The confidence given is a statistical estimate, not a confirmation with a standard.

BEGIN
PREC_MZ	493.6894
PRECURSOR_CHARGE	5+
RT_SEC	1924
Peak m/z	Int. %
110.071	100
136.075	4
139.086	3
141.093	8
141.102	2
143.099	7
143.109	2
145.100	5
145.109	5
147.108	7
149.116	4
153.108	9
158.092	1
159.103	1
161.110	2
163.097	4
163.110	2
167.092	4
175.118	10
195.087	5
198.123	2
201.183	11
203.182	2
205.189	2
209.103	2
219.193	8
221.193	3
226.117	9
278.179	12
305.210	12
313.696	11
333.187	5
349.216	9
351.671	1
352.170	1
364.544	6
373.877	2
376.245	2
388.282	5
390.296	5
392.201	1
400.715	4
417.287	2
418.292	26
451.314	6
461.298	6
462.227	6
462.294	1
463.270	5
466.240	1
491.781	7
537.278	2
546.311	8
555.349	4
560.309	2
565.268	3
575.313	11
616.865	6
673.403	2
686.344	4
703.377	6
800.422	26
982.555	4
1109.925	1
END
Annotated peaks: 175.118 is y1+; 333.187 is y3+; 462.227 is y4+; 575.313 is y5+; 703.377 is y6+; 800.422 is y7+; 400.715 is y7++; 616.865 is y8++; 673.403 is y9++; 418.292 is b1+; 555.349 is b2+; 278.179 is b2++; 313.696 is b3++; 349.216 is b4++; 463.270 is b6++; 982.555 is b7+; 491.781 is b7++; 560.309 is b8++; 373.877 is b8+++; 158.092 is y1-NH3+; 686.344 is y6-NH3+; 392.201 is y7-NH3++; 390.296 is a1+; 167.092 is internal GH-CO; 195.087 is internal GH; 198.123 is internal PQ-CO; 209.103 is internal HA; 226.117 is internal PQ; 110.071 is Imm-H; 305.210 is whole tag
ID: (itraq8)-IHAALDGHLK(itraq8)PQLESAR
Match confidence: 0.99
Modifications: an iTRAQ 8-plex tag on the N-terminus and an iTRAQ 8-plex tag on K10
Elemental formula: C95[13C]14H182N32[15N]2O30
Calculated monoisotopic mass: 2463.4171 Da
Mass error: -2.6 ppm
Share of listed intensity explained: 69%
Cleavages seen: 14 of 16
Protein match: carnosine N-methyltransferase (PCOR1329_LOCUS43425, A0ABN9TY69)
Protein positions: 142-158
Precursor neutral mass: 2463.411 Da

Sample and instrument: Taxonomy: Prorocentrum donghaiense. Trizol protein extraction, reduction/alkylation, trypsin digestion, C18 desalting, iTRAQ 8-plex labelling, high-pH reversed-phase fractionation, nano-LC-MS/MS on a Q Exactive. Sample conditions: material: cells; medium: K medium in filtered seawater (30 psu); itraq mix: 19, 22, 25 and 28 °C, two biological replicates each. Digest: trypsin. Fragment spectra were generated by HCD and measured on Q Exactive.